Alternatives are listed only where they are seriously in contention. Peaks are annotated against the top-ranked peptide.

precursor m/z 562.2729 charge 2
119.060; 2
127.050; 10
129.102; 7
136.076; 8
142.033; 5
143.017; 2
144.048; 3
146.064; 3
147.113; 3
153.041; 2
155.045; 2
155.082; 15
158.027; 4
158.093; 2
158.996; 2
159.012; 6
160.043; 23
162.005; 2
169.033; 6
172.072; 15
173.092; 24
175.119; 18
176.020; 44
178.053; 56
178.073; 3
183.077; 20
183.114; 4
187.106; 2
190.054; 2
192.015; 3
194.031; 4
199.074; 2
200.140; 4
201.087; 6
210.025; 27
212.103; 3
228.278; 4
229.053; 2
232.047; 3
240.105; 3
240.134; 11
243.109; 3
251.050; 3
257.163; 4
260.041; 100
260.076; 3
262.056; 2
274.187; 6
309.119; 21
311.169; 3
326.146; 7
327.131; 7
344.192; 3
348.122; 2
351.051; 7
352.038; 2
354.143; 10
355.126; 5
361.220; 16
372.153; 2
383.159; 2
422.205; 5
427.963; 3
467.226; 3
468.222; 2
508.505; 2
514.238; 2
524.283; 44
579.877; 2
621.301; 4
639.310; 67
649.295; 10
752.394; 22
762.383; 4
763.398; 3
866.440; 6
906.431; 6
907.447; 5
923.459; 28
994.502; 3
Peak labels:
136.076,Y immonium
158.093,y1-NH3
173.092,a2
175.119,y1
183.077,b2-H2O
201.087,b2
243.109,int. AGN
257.163,y2-NH3
274.187,y2
344.192,y3-NH3
354.143,b4-H2O
355.126,b4-NH3
361.220,y3
372.153,b4
467.226,b5-H2O
524.283,y4
621.301,y5-H2O
639.310,y5
752.394,y6
866.440,y7
906.431,y8-NH3
923.459,y8
994.502,y9
Candidate peptides:
- EAGNIDYSVR (confidence 99%)
Modified residues: none | Molecular formula: C47H74N14O18 | Precursor error: +0.6 ppm | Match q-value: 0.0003 | Observed mass: 1122.531 Da | Stretches of unproven order: none

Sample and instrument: Sample: Temnothorax nylanderi. Proteins were cut into peptides with trypsin. The mass spectrometer used was Q Exactive HF, with HCD as the fragmentation method.